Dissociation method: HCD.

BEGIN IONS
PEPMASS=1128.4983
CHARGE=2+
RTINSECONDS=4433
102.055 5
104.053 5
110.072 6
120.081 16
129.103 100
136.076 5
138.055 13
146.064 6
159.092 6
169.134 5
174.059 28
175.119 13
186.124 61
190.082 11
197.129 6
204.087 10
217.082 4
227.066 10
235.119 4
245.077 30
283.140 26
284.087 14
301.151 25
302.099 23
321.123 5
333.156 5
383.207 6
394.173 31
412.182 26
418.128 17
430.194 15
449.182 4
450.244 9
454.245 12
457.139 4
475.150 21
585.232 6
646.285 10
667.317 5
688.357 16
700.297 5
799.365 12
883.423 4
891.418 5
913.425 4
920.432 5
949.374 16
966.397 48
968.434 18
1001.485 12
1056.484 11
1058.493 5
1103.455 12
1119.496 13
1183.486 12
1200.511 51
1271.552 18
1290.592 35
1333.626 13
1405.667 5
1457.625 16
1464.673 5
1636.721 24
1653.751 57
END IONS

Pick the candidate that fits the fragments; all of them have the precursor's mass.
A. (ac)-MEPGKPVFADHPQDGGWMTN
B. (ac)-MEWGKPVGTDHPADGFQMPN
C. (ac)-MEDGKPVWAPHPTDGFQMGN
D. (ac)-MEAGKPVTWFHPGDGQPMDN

Option C. b and y ion matches: 1 for A, 1 for B, 18 for C and 2 for D.

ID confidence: 99%
Annotation:
internal-GK	186.124
y15	1653.751
y11	1200.511
y9	966.397
b11	1290.592
internal-ED	245.077
b1	174.059
internal-DGK	301.151
y15-NH3	1636.721
internal-EDG	302.099
b4	475.150
b17++	968.434
y12	1271.552
b3	418.128
y9-NH3	949.374
internal-PVWAPH	688.357
F immonium	120.081
y13	1457.625
internal-EDGK	430.194
internal-EDG-H2O	284.087
parent-H2O++	1119.496
b7	799.365
internal-PVWA	454.245
y11-NH3	1183.486
y10	1103.455
b9	1056.484
y2	190.082
internal-PTDGFQ	646.285
internal-ED-H2O	227.066
internal-PV	197.129
a1	146.064
W immonium	159.092
b5-H2O	585.232
internal-PVW	383.207
H immonium	110.072
internal-GFQ	333.156
M immonium	104.053
y16++	891.418
b6	700.297
E immonium	102.055
internal-PV-CO	169.134
y3	321.123
internal-PH	235.119
b4-H2O	457.139
y4	449.182
internal-TD	217.082